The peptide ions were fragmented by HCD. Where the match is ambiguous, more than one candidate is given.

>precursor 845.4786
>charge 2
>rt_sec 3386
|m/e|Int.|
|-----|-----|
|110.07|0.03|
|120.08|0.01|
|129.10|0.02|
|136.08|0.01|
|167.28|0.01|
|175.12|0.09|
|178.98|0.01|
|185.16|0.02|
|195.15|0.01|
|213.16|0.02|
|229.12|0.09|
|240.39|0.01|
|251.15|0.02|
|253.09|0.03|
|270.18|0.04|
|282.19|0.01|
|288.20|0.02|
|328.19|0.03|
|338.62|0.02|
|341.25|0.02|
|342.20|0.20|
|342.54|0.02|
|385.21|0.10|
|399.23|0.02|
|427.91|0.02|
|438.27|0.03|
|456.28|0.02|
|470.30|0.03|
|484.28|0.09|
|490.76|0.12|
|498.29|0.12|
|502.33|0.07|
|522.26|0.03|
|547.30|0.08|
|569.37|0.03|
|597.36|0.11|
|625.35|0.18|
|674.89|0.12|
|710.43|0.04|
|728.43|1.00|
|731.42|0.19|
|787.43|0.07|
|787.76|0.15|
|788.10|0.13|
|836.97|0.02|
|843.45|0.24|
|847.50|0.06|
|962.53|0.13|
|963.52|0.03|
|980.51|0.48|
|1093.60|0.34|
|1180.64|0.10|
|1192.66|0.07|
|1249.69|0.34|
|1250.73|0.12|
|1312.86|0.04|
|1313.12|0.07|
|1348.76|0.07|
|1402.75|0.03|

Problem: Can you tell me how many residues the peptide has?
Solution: 15 residues in total.

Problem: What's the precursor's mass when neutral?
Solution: It comes to 1688.943 Da, via (m/z − 1.00728) × 2.

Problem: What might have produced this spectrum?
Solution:
- LDLVGVLHDPETLLR (prob. 99%)

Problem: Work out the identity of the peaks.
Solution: {"728.43": "y(6)", "980.51": "y(8)", "1249.69": "y(11)", "1093.60": "y(9)", "843.45": "y(7)", "342.20": "b(3)", "731.42": "y(13)(2+)", "625.35": "y(11)(2+)", "962.53": "b(9)", "490.76": "y(8)(2+)", "498.29": "b(5)", "597.36": "b(6)", "385.21": "internal-DLVG", "175.12": "y(1)", "229.12": "b(2)", "547.30": "y(9)(2+)", "502.33": "y(4)", "1348.76": "y(12)", "1192.66": "y(10)", "847.50": "b(8)", "270.18": "internal-LVG", "110.07": "imm H", "470.30": "a(5)", "1402.75": "b(13)", "328.19": "internal-DLV", "569.37": "a(6)", "253.09": "internal-HD", "251.15": "internal-LH", "836.97": "p-NH3(2+)", "185.16": "internal-LV-CO", "213.16": "internal-LV", "288.20": "y(2)"}